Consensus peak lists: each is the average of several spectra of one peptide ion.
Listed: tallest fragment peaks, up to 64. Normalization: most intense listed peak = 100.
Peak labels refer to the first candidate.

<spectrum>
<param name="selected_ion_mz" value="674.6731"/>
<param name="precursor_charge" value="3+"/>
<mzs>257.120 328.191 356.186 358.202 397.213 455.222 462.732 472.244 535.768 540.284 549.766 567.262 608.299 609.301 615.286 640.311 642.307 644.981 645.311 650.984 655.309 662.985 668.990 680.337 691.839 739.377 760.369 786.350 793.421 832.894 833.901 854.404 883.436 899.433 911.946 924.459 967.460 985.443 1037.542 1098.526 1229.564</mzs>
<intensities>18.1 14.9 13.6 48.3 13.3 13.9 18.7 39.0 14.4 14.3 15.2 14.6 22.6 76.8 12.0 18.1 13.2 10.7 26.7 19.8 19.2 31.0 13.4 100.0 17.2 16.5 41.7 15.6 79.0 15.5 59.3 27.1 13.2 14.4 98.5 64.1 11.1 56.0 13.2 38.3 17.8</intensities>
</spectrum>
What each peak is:
- b3, 257.120
- a4, 328.191
- b4, 356.186
- y4, 358.202
- y8^2+, 397.213
- y5-NH3, 455.222
- y9^2+, 462.732
- y5, 472.244
- b10^2+, 549.766
- y17^3+, 608.299
- y6, 609.301
- b11^2+, 615.286
- b6, 640.311
- y12^2+, 642.307
- y18^3+, 650.984
- precursor-NH3^3+, 668.990
- y7, 680.337
- y13^2+, 691.839
- b7, 739.377
- y14^2+, 760.369
- y8, 793.421
- b15^2+, 832.894
- y15^2+, 833.901
- b8, 854.404
- y16^2+, 883.436
- y17^2+, 911.946
- y9, 924.459
- b9, 985.443
- y10, 1037.542
- b10, 1098.526
- b11, 1229.564
Potential peptides:
  AQGVFHVDMIMLAHNPGGK (prob. 99%)
Molecular formula: C89H140N26O24S2; Theoretical neutral mass: 2020.9975 Da; Intensity explained: 86%; Bonds covered: 15 of 18; Stretches of unproven order: P16-K19

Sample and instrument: The sample was taken from Zea mays. For these spectra the fragmentation method was CID.